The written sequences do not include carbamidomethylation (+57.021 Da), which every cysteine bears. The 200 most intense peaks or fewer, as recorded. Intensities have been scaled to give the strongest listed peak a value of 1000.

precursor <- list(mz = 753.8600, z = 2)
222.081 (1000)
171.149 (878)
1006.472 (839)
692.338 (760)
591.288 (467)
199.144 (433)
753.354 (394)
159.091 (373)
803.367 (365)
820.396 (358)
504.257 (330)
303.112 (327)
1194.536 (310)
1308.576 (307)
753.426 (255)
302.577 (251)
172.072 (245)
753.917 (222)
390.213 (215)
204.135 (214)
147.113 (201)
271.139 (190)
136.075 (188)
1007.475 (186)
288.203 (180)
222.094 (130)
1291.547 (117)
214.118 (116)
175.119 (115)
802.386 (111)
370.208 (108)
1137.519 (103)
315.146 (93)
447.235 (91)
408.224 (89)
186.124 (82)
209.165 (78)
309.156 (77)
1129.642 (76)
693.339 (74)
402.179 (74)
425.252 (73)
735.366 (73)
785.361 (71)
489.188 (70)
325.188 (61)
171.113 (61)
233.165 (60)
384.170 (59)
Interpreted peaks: 147.113 y1+ +K; 204.135 y2+ +G; 390.213 y3+ +W; 447.235 y4+ +G; 504.257 y5+ +G; 591.288 y6+ +S; 692.338 y7+ +T; 820.396 y8+ +Q; 1006.472 y9+ +W; 1137.519 y10+ +M; 1194.536 y11+ +G; 1308.576 y12+ +N; 199.144 b2+ +VV; 370.208 b4+ +NG; 186.124 y2-H2O+; 802.386 y8-H2O+; 803.367 y8-NH3+; 1291.547 y12-NH3+; 171.149 a2+; 172.072 internal NG; 214.118 internal VN; 271.139 internal VNG; 303.112 internal NGM; 315.146 internal WQ; 402.179 internal VNGM; 489.188 internal NGMW; 159.091 Imm-W; 693.339 y7+ isotope; 1007.475 y9+ isotope
Call: VVNGMWQTSGGWGK, 0.99
Calculated mass: 1505.7085 Da
Bonds covered: 12 of 13
Source protein: NADP-dependent oxidoreductase domain-containing protein (KK1_040488, A0A151R6Z2)
Taxon: Cajanus cajan
Precursor neutral mass: 1505.705 Da

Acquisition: Taxon: Cajanus cajan. Leaf proteomes of pod borer susceptible Cajanus cajan and resistant wild relative Cajanus platycarpus are compared after Helicoverpa armigera herbivory. The design likely includes control and herbivore-fed leaves at time points such as 96 h. Conditions of this sample: material: leaf. Proteins were cut into peptides with trypsin. Acquisition instrument: Q Exactive HF.